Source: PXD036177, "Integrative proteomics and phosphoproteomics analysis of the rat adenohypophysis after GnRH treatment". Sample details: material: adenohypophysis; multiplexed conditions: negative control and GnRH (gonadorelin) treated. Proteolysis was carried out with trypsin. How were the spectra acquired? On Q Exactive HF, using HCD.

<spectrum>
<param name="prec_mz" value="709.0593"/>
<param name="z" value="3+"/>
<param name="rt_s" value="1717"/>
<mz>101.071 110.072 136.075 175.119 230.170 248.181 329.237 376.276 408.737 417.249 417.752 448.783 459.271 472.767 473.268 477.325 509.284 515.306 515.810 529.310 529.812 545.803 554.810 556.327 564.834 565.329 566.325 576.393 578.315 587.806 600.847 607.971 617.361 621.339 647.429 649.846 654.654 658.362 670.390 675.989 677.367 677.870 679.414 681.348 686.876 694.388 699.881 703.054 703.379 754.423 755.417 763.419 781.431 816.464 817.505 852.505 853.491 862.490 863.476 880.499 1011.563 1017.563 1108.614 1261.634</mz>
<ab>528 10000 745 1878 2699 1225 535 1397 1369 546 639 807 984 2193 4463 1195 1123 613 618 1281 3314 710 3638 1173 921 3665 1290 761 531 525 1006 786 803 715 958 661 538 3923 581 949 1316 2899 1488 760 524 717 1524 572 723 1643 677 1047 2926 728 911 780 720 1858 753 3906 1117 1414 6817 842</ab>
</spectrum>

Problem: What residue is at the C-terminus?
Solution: R = arginine.

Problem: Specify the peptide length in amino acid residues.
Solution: 17 residues.

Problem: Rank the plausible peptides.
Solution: [TMT6plex]-VTTYSVHPGTVHSELIR
Conf.: firm

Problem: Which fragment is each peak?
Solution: 175.119: y1; 617.361: y5; 754.423: y6; 853.491: y7; 1011.563: y9; 1108.614: y10; 554.810: y10++; 329.237: b1; 781.431: b5; 880.499: b6; 1017.563: b7; 509.284: b7++; 545.803: y10-H2O++; 763.419: b5-H2O; 862.490: b6-H2O; 677.367: b11-H2O++; 852.505: a6; 703.054: precursor-H2O+++; 703.379: precursor-NH3+++; 110.072: H immonium; 136.075: Y immonium; 230.170: intact tag

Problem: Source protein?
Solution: NADP-retinol dehydrogenase (Rdh11, Q6TUD3), residues 306 to 322 (other genes whose proteins hold it: 1).

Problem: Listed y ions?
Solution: y1, y5, y6, y7, y9 and y10.

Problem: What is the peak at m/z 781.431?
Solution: m/z: 781.431 | Ion: b5 | Description: the first 5 residues (VTTYS), charge 1+

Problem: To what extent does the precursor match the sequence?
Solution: The calculated value is m/z 709.0583, and the resulting error is +1.4 ppm.